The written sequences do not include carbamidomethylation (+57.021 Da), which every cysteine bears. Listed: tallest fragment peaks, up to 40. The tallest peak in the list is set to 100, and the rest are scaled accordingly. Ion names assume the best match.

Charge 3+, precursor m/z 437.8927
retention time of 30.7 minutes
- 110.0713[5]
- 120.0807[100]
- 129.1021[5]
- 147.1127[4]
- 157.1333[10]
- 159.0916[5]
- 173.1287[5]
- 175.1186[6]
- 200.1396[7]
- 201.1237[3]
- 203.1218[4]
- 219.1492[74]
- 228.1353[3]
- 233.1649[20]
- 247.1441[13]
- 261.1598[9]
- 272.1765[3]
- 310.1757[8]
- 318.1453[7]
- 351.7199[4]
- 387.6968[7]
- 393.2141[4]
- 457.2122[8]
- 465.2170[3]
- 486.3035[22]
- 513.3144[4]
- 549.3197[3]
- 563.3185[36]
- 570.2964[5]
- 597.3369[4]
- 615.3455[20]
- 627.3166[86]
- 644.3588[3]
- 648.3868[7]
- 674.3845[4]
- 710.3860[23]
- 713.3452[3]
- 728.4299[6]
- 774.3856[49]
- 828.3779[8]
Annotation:
110.0713	immonium H
157.1333	a2
159.0916	immonium W
175.1186	y1
713.3452	y6
828.3779	y7
Assignment: AIWIDCGIHAR
Posterior probability: 90%
Elemental formula: C58H90N18O15S; Calculated monoisotopic mass: 1310.6554 Da; Precursor mass error: +0.7 ppm; Intensity explained: 6%; Residues whose order the peaks leave open: A1-I4, C6-A10
Probable co-eluting peptide: VFGLM(ox)YK (2+), giving y1 147.1127, b2 247.1441, y2 310.1757, y3 457.2122, y4 570.2964, y5 627.3166, y6 774.3856

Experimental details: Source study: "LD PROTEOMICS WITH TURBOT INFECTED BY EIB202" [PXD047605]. The sample was sourced from Scophthalmus maximus. The digestion used trypsin. Acquisition details: instrument Q Exactive HF, fragmentation HCD.